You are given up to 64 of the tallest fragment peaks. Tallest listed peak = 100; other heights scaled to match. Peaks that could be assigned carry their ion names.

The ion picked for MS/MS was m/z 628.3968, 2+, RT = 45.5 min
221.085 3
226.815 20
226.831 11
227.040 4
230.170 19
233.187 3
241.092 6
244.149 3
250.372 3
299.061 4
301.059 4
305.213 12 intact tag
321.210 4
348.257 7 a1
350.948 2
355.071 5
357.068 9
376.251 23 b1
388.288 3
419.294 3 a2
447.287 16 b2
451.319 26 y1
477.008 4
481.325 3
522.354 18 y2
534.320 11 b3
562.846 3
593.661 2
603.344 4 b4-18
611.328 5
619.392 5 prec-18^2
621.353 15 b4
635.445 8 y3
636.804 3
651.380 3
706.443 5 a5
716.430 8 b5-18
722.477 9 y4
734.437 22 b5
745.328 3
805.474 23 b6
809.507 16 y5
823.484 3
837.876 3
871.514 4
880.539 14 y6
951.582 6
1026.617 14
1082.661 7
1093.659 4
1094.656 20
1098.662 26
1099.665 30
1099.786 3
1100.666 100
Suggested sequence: (tmtpro)-AASSLAK(tmtpro)
Probability correct: 0.99
Elemental formula: C43[13C]14H100N10[15N]4O16
Precursor error: -0.2 ppm
Explained intensity: 41%
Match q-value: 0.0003
Precursor neutral mass: 1254.779 Da

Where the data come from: Protease used: trypsin. Note that the instrument was Orbitrap Fusion Lumos.